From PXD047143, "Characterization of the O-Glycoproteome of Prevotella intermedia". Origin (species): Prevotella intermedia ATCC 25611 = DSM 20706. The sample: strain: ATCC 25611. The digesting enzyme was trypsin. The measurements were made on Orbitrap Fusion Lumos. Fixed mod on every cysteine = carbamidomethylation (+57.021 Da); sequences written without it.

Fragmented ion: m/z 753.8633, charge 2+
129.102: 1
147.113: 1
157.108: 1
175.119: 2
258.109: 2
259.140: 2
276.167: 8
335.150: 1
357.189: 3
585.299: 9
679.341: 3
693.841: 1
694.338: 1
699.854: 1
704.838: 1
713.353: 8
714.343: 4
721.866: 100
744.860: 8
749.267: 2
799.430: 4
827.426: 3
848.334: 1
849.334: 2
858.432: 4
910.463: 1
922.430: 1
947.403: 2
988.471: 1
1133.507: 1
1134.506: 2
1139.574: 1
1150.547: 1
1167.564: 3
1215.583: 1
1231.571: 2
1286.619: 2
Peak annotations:
m/z 175.119: y1 +R
m/z 276.167: y2 +T
m/z 922.430: y7
m/z 1150.547: y9 +LD
m/z 357.189: b3 +RAE
m/z 585.299: b5 +LD
m/z 714.343: b6 +E
m/z 827.426: b7 +I
m/z 1231.571: b10 +M(ox)QE
m/z 157.108: y1-H2O
m/z 259.140: y2-NH3
m/z 858.432: y7-CH4SO
m/z 1133.507: y9-NH3
m/z 1215.583: y10-CH4SO
m/z 1286.619: y11-CH4SO
m/z 910.463: b8-CH4SO
m/z 1167.564: b10-CH4SO
m/z 799.430: a7
m/z 721.866: precursor-CH4SO 2+
m/z 744.860: precursor-H2O 2+
Top hit: RAELDEIM(ox)QETR
Confidence: 99%
Mods: oxidation on M8
Chemical formula: C60H103N19O24S
Calculated mass: 1505.7144 Da
Precursor mass error: -1.6 ppm
Intensity explained: 83%
Bond coverage: 6 of 11